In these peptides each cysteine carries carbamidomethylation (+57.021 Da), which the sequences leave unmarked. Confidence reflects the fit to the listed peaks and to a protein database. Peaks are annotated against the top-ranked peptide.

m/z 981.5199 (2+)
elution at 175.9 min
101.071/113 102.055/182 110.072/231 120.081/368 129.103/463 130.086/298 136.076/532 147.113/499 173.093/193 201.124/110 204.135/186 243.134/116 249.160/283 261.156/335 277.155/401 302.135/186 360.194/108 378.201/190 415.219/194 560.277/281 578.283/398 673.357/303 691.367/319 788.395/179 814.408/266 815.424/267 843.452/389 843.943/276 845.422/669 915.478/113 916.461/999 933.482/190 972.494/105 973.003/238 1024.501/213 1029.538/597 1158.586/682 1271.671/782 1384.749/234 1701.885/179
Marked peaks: [(147.113, "y1"), (261.156, "y2"), (788.395, "y7"), (845.422, "y8"), (916.461, "y9"), (1029.538, "y10"), (1158.586, "y11"), (1271.671, "y12"), (1384.749, "y13"), (843.452, "y16^2"), (277.155, "b2"), (378.201, "b3"), (578.283, "b5"), (691.367, "b6"), (933.482, "b8"), (1701.885, "b16"), (129.103, "y1-18"), (130.086, "y1-17"), (360.194, "b3-18"), (560.277, "b5-18"), (673.357, "b6-18"), (915.478, "b8-18"), (249.160, "a2"), (973.003, "precursor-17^2"), (173.093, "internal TA"), (243.134, "internal EI"), (302.135, "internal TAE"), (415.219, "internal LTAE"), (102.055, "imm(E)"), (136.076, "imm(Y)")]
Top hit: YLTAEILELAGNAARDNK [secure, 99%]
Precursor mass error: +1.8 ppm
Matched intensity: 83%
Bond coverage: 11 of 17
Measured neutral mass: 1961.025 Da
Residues the ladder does not order: Y1-L2, A4-E5, N12-D16

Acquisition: Species of origin: Homo sapiens. Experimental condition: method: Q Exactive, LC-MS/MS. MS2 fragmentation method: HCD.